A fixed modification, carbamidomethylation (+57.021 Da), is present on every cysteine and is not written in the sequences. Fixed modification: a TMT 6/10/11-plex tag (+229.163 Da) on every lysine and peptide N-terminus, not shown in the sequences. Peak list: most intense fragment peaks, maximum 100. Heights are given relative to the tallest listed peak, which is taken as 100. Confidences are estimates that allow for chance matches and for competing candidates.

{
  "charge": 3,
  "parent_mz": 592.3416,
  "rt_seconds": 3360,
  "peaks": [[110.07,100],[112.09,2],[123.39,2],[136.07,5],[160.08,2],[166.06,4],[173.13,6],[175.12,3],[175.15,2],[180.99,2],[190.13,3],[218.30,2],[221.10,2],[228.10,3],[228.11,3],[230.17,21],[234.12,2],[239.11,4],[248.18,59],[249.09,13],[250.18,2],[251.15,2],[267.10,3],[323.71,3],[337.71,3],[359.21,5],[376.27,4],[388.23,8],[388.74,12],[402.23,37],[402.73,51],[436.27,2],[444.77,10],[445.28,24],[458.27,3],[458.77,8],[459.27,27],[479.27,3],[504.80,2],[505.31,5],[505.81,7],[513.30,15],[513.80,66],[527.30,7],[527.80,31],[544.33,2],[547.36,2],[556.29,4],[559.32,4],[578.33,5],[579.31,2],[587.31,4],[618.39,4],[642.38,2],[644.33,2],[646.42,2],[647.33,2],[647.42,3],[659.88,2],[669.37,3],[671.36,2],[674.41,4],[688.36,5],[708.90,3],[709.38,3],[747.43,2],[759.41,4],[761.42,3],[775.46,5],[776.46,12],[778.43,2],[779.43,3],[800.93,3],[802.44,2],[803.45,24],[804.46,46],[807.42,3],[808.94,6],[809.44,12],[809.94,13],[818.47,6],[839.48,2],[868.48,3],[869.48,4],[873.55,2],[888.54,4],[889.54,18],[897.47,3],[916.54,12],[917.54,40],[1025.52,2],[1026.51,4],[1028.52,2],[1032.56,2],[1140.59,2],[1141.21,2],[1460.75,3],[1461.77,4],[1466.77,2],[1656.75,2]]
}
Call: EVETLRAELEK, fairly confident, 90%
Mods: only the fixed ones
Monoisotopic mass: 1774.0242 Da
Error: -12.0 ppm
Bond coverage: 9 of 10
Species: Mus musculus
Precursor neutral mass: 1774.003 Da
Stretches of unproven order: L5-R6
Fragment annotation: Imm-R-NH3 112.09; whole tag 230.17; b1 359.21; y1 376.27; b2 458.27; b6++ 479.27; y2 505.31; y7++ 544.33; a3 559.32; b8++ 579.31; b3 587.31; y3 618.39; b4 688.36; y10++ 708.90; y4 747.43; y5 818.47; b8-NH3 1140.59

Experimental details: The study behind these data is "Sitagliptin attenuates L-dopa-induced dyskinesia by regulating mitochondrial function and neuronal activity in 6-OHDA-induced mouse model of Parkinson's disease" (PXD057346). The sample derives from Mus musculus. Sample details: run type: fraction series; material: striatum; mixed conditions: vehicle + L-dopa and sitagliptin + L-dopa; fraction: fraction 11. The protein sample was treated with trypsin for digestion. Peptides were fragmented with HCD and the spectra were recorded on Orbitrap Exploris 240.